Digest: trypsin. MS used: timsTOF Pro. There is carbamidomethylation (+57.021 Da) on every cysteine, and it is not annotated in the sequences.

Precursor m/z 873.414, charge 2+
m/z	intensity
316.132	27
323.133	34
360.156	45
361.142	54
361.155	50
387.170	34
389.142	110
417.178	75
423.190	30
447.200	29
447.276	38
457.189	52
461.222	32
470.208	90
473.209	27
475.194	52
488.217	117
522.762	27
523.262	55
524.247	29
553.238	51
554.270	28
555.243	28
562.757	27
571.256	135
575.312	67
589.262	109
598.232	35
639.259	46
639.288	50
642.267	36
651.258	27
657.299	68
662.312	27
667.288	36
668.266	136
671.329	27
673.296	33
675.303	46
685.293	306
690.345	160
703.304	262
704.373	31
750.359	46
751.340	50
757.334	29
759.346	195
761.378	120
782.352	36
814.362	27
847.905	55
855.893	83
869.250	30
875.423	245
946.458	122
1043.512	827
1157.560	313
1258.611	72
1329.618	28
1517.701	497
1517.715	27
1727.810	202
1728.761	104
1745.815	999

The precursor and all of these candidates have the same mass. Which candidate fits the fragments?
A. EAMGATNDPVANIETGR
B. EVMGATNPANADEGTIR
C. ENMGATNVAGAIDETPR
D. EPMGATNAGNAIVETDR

B
Number of matched b and y ions: 2 for A, 16 for B, 0 for C and 1 for D.

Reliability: very strong
Assignments: 575.31 y5; 690.35 y6 +D; 761.38 y7 +A; 875.42 y8 +N; 946.46 y9 +A; 1043.51 y10 +P; 1157.56 y11 +N; 1258.61 y12 +T; 1329.62 y13 +A; 1517.70 y15 +MG; 759.35 y15++; 360.16 b3 +EVM; 417.18 b4 +G; 488.22 b5 +A; 589.26 b6 +T; 703.30 b7 +N; 750.36 y15-H2O++; 470.21 b5-H2O; 571.26 b6-H2O; 685.29 b7-H2O; 782.35 b8-H2O; 1745.82 parent; 361.16 MGAT internal